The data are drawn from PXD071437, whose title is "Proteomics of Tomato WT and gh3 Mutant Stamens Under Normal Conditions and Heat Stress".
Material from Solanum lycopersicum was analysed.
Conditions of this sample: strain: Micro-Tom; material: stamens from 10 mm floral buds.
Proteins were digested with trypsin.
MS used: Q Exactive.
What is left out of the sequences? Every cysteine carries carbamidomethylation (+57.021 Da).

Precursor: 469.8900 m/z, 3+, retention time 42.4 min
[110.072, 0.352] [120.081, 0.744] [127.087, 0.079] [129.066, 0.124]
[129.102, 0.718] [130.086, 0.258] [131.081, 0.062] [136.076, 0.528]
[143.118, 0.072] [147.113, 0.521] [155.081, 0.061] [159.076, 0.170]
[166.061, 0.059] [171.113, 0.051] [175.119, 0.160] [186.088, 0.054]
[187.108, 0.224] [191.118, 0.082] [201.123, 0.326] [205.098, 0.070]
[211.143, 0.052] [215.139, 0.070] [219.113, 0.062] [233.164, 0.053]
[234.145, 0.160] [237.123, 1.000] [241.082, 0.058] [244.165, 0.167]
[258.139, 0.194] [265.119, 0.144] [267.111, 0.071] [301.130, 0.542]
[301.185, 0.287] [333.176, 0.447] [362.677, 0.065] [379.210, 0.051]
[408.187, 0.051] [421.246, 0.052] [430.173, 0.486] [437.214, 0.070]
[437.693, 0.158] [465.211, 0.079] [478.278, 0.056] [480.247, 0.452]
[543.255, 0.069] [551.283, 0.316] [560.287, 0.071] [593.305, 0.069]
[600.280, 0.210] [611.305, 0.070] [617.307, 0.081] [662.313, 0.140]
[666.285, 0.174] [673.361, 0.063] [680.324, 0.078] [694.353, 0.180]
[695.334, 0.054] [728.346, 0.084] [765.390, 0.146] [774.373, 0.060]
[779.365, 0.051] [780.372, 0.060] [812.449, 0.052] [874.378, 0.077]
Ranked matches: {"YHELGQEAFGEK": 0.99}
Monoisotopic mass: 1406.6466 Da
Mass error: +1.1 ppm
Share of listed intensity explained: 56%
Cleavages seen: 9 of 11
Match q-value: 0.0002
Labelled peaks:
147.11: y1
333.18: y3
480.25: y4
551.28: y5
680.32: y6
301.13: b2
430.17: b3
543.26: b4
600.28: b5
728.35: b6
129.10: y1-H2O
130.09: y1-NH3
662.31: y6-H2O
143.12: int. LG-CO
171.11: int. LG
186.09: int. GQ
191.12: int. AF-CO
205.10: int. FG
219.11: int. AF
267.11: int. HE
437.21: int. HELG
110.07: imm(H)
120.08: imm(F)
136.08: imm(Y)